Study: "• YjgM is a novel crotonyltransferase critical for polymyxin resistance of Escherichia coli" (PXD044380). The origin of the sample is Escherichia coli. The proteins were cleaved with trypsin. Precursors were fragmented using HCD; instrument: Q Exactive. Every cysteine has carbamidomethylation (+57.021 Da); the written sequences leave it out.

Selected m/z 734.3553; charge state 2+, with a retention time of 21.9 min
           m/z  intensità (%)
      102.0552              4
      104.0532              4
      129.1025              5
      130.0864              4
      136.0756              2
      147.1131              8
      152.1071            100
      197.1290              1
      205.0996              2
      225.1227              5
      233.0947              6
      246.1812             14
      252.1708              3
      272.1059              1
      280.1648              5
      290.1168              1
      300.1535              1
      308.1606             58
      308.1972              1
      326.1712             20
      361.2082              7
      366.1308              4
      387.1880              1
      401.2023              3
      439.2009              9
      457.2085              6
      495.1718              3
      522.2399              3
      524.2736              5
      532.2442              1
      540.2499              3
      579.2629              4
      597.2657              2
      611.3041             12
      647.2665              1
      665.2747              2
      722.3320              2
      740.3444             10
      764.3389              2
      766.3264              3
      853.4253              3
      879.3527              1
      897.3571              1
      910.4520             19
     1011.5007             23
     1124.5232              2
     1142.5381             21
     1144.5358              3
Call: EK[Crotonyl]MTGLESYDVK [0.99]
PTMs: crotonylation on K2
Precursor error: -0.2 ppm
Explained intensity: 66%
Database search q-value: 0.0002
Order not fixed by the main ion series: E1-K2
Fragment assignments: a1 = 102.0552 | M immonium = 104.0532 | y1-H2O = 129.1025 | y1-NH3 = 130.0864 | Y immonium = 136.0756 | y1 = 147.1131 | internal-MT-CO = 205.0996 | internal-MT = 233.0947 | y2 = 246.1812 | internal-MTG-H2O = 272.1059 | internal-MTG = 290.1168 | internal-GLE = 300.1535 | b2-H2O = 308.1606 | b2 = 326.1712 | y3 = 361.2082 | internal-SYD = 366.1308 | internal-GLES = 387.1880 | internal-TGLE = 401.2023 | b3-H2O = 439.2009 | b3 = 457.2085 | internal-ESYD = 495.1718 | y4 = 524.2736 | b4-H2O = 540.2499 | b5-H2O = 597.2657 | y5 = 611.3041 | y6-H2O = 722.3320 | y6 = 740.3444 | y7 = 853.4253 | y8 = 910.4520 | y9 = 1011.5007 | y10-H2O = 1124.5232 | y10 = 1142.5381